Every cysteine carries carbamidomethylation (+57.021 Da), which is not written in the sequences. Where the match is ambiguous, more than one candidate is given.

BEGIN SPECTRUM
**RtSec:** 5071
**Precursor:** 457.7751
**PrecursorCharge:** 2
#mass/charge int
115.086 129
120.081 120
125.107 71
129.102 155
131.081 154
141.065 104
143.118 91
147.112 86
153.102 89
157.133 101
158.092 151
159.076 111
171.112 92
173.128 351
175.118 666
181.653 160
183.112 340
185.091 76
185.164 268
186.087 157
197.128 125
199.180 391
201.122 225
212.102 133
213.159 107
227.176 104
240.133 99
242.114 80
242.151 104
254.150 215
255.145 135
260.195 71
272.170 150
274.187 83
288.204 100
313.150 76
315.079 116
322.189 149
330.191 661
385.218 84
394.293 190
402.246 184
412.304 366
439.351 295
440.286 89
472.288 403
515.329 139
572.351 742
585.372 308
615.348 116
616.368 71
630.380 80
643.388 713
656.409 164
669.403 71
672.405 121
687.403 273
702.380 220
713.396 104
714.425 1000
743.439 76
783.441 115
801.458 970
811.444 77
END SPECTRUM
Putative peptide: LSAAGLQVR
Estimated confidence: very high, 99%
Chemical formula: C39H71N13O12; Monoisotopic mass: 913.5345 Da; Matched intensity: 49%; Backbone bonds with an ion: 8 of 8; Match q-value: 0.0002; From protein: Riboflavin biosynthesis protein RibD (ribD, P9WPH1); Position in protein: 121-129; Organism: Mycobacterium tuberculosis; Order not shown by the fragments: none
Marked peaks: internal SA-28 at 131.081 | internal SA-18 at 141.065 | internal GL-28 at 143.118 | y1-17 at 158.092 | internal SA at 159.076 | internal GL at 171.112 | a2 at 173.128 | y1 at 175.118 | b2-18 at 183.112 | b2 at 201.122 | internal LQ at 242.151 | b3-18 at 254.150 | y2 at 274.187 | y3-17 at 385.218 | y3 at 402.246 | y4 at 515.329 | y5 at 572.351 | y6 at 643.388 | y7 at 714.425 | y8-18 at 783.441 | y8 at 801.458

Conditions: Derived from Mycobacterium tuberculosis H37Rv. Proteolysis: trypsin. Mass spectrometer: Orbitrap Eclipse.